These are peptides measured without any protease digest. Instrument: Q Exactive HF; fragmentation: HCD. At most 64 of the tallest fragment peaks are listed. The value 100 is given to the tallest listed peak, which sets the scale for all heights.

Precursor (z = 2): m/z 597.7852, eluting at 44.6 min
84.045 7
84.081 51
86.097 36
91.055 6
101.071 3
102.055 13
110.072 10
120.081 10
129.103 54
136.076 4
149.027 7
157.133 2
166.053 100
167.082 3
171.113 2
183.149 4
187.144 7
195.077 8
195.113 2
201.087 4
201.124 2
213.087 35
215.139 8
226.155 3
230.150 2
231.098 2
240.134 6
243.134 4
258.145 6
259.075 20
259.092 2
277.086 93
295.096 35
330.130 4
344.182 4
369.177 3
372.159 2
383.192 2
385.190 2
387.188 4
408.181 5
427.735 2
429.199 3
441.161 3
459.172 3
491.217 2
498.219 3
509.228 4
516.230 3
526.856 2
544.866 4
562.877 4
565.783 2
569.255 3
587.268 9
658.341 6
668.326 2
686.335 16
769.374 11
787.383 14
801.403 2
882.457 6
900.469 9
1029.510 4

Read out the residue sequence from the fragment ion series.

For the precursor at m/z 597.7852 in charge state 2+, the neutral mass is 1193.556 Da.

We read the y series from the C-terminus, starting from water plus a proton (19.018):
y1 166.053: +147.035 = M(+15.99)
y2 295.096: +129.043 = E
y3 408.181: +113.085 = L/I
y4 509.228: +101.047 = T
Subtract the last y ion from the whole peptide (MH+): 685.34 = a gap (residues unknown)

Reading the b ions from the N-terminus, with a proton (1.007) as the start:
b2 258.145: +257.138 = possibly E + K, or R + T (order not shown)
b3 387.188: +129.043 = E
b4 516.230: +129.042 = E
b5 587.268: +71.038 = A
b6 686.335: +99.067 = V
b7 787.383: +101.048 = T
b8 900.469: +113.086 = L/I
b9 1029.510: +129.041 = E
Whole peptide (MH+, less water) minus the last b ion: 147.04 = M(+15.99)

These singly charged ions give only part of the sequence: <gap 257.138>EEAVTLEM[Oxidation]. Each L may be isoleucine.

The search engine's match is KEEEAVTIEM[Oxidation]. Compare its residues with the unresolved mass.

The gap of 257.138 is KE, calculated 257.138.
The peptide's calculated mass is 1193.549 Da.

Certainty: 0.99
Annotated peaks: 84.045 imm E-H2O | 84.081 imm K-NH3 | 86.097 imm L/I | 102.055 imm E | 166.053 y1 | 171.113 AV internal | 187.144 TI-CO internal | 201.087 EA internal | 201.124 VT internal | 215.139 TI internal | 230.150 a2 | 231.098 y2-CH4SO | 240.134 b2-H2O | 243.134 IE internal | 258.145 b2 | 259.092 EE internal | 277.086 y2-H2O | 295.096 y2 | 330.130 EEA internal | 344.182 y3-CH4SO | 369.177 b3-H2O | 385.190 b7-H2O++ | 387.188 b3 | 408.181 y3 | 429.199 EEAV internal | 459.172 EEEA internal | 491.217 y4-H2O | 498.219 b4-H2O | 509.228 y4 | 516.230 b4 | 565.783 prec-CH4SO++ | 569.255 b5-H2O | 587.268 b5 | 658.341 a6 | 668.326 b6-H2O | 686.335 b6 | 769.374 b7-H2O | 787.383 b7 | 882.457 b8-H2O | 900.469 b8 | 1029.510 b9